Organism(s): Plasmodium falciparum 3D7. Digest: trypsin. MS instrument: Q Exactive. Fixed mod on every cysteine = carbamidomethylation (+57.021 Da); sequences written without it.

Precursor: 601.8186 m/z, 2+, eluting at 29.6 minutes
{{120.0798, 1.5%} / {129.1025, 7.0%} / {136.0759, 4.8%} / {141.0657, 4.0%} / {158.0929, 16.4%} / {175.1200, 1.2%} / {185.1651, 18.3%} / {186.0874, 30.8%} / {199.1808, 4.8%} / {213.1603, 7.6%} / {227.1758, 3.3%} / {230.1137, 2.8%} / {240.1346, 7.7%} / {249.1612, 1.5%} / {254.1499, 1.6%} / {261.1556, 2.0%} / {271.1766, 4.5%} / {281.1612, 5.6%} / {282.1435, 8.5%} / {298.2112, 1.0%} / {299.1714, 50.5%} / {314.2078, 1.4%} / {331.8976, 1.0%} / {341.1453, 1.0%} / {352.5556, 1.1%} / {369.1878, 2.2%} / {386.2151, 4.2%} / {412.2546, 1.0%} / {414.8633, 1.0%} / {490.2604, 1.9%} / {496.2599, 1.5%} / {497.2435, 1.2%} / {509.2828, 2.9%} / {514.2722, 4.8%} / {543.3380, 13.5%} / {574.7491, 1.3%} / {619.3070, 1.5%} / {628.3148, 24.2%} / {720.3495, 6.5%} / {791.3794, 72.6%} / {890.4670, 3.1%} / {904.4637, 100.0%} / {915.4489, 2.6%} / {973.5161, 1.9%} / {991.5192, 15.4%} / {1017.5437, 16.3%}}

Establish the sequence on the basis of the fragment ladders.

The precursor has m/z 601.8186 and charge 2+, which gives a neutral mass of 1201.623 Da.

From the C-terminus, the y series, with water plus one proton (19.018) as its origin:
y1 175.1200: +156.1022 = R
y3 386.2151: +211.0951 = a gap that may be N + P (this step gives no order)
y4 514.2722: +128.0571 = Q
y5 628.3148: +114.0426 = N
y6 791.3794: +163.0646 = Y
y7 904.4637: +113.0843 = L/I
y8 1017.5437: +113.0800 = L/I
From the last y ion to the intact peptide (MH+): 185.09 = a gap that may be A + N, or G + Q (this step gives no order)

b-ion series, N-terminus onward, starting at 1.007 (a proton):
b2 186.0874: +185.0801 = a gap that may be A + N, or G + Q (this step gives no order)
b3 299.1714: +113.0840 = L/I
b4 412.2546: +113.0832 = L/I

That gives [185.0801 Da]LLYNQ[211.0951 Da]R; these steps do not settle the rest. Read L as L or I.

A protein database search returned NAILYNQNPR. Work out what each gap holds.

The gap of 185.0801 is NA, calculated 185.080.
The gap of 211.0951 is NP, calculated 211.096.
Whole peptide: calculated 1201.620 Da, measured 1201.623.

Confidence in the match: secure
Fragment ions: 175.1200 = y1 | 386.2151 = y3 | 514.2722 = y4 | 628.3148 = y5 | 791.3794 = y6 | 904.4637 = y7 | 1017.5437 = y8 | 509.2828 = y8(2+) | 186.0874 = b2 | 299.1714 = b3 | 412.2546 = b4 | 369.1878 = y3-NH3 | 496.2599 = y4-H2O | 497.2435 = y4-NH3 | 281.1612 = b3-H2O | 282.1435 = b3-NH3 | 158.0929 = a2 | 271.1766 = a3 | 199.1808 = internal IL-CO | 227.1758 = internal IL | 298.2112 = internal AIL | 136.0759 = imm(Y)